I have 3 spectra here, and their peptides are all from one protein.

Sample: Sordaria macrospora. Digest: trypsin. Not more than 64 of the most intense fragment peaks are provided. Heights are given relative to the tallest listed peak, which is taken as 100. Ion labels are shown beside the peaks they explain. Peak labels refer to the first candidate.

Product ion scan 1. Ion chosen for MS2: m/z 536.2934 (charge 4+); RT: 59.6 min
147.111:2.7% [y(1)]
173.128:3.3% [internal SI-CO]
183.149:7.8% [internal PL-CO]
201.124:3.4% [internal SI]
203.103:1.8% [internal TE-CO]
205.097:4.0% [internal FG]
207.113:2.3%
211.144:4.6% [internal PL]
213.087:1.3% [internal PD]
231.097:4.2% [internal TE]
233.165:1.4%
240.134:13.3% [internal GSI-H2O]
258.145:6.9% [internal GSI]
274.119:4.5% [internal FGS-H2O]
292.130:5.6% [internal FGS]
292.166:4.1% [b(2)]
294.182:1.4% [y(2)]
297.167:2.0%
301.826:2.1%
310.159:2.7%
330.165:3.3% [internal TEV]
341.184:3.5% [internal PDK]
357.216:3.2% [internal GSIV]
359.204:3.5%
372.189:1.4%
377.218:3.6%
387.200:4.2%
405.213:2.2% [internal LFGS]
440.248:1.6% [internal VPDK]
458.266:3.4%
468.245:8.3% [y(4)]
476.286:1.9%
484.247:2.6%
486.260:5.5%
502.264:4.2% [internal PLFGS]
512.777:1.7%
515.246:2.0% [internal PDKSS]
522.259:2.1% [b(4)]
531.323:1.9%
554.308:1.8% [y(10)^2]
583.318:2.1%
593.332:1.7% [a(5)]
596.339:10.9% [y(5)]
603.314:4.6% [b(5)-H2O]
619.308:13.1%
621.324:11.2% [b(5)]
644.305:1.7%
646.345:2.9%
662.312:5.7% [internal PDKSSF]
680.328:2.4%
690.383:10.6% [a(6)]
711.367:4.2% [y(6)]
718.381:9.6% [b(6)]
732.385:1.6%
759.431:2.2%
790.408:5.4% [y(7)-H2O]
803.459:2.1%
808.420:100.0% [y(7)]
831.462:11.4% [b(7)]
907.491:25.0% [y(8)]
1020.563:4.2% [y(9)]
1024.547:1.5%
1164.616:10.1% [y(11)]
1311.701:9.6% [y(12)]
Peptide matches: {"YKTEVPLFGSIVPDKSSFK": 0.99}

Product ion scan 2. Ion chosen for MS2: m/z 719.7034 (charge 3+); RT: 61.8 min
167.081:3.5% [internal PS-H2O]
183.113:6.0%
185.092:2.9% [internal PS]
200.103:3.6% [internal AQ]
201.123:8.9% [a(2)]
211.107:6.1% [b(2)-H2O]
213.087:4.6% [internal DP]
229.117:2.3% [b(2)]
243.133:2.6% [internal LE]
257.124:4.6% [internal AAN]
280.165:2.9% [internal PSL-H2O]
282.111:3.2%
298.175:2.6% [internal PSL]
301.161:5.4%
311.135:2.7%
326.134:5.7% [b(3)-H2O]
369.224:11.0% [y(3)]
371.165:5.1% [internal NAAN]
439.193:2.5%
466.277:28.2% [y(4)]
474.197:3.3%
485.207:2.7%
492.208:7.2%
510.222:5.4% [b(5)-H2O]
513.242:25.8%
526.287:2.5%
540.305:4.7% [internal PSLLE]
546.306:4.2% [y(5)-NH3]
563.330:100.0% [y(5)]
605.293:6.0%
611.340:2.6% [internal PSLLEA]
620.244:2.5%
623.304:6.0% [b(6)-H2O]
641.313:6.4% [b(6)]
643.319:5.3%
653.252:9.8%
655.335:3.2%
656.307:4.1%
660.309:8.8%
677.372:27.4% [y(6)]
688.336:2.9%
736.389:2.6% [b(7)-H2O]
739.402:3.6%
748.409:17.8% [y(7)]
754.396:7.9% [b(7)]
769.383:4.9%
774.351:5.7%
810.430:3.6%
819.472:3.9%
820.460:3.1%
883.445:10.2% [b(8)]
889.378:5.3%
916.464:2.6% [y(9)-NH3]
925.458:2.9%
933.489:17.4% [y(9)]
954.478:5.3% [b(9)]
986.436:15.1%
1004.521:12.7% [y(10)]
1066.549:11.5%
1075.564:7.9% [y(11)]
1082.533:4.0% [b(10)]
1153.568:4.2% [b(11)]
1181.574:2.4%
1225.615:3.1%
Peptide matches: {"EVDPSLLEAQAANAANPPPPR": 0.99}

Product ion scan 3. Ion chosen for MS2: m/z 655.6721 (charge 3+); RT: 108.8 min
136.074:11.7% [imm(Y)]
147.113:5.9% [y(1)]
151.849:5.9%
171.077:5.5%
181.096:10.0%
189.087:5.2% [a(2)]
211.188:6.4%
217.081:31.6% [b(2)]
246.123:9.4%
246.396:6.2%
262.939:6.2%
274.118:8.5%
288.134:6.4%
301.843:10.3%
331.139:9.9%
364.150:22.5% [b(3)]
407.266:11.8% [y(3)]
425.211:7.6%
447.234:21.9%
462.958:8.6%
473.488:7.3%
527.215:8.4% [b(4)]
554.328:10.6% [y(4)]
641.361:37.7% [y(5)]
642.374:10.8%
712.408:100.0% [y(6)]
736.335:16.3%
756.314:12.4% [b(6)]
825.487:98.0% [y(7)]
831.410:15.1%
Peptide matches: {"TDFYQTPTSVIASFFLK": 0.99}

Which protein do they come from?
Diploid state maintenance protein chpA (SMACR_02818, A0A8S8ZYZ9).

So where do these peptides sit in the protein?
EVDPSLLEAQAANAANPPPPR (76-96), TDFYQTPTSVIASFFLK (216-232), YKTEVPLFGSIVPDKSSFK (262-280).

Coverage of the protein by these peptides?
57 of its 321 residues (18%).